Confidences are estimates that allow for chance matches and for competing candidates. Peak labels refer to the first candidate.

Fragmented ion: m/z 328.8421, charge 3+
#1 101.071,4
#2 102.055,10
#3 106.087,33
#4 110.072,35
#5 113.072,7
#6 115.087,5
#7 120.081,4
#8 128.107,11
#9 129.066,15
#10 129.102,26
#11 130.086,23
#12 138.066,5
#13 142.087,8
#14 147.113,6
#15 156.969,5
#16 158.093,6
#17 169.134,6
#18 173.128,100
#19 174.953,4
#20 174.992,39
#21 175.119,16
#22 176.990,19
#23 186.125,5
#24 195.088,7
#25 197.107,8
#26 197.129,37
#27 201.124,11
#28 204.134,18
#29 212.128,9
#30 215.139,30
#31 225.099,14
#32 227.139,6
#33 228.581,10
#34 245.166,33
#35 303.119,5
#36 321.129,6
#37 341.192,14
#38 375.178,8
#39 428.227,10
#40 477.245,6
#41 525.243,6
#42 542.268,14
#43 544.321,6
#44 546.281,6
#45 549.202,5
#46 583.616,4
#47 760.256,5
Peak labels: 147.113 = y1 +K; 204.134 = y2 +G; 341.192 = y3 +H; 428.227 = y4 +S; 542.268 = y5 +N; 201.124 = b2 +SL; 129.102 = y1-H2O; 130.086 = y1-NH3; 186.125 = y2-H2O; 525.243 = y5-NH3; 173.128 = a2; 102.055 = Imm-E; 110.072 = Imm-H
Plausible peptides: {"SLEINSHGK": "99%"}
Precursor mass error: +0.9 ppm
Cleavages seen: 6 of 8
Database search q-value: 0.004
Protein match: Apolipophorins (apolpp, Q9V496)
Measured neutral mass: 983.504 Da
Order not shown by the fragments: S1-L2, E3-I4

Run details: Source organism: Drosophila melanogaster. Sample details: extract: affinity pull-down. The enzyme used for digestion was trypsin. Spectra from Q Exactive, fragmentation method HCD.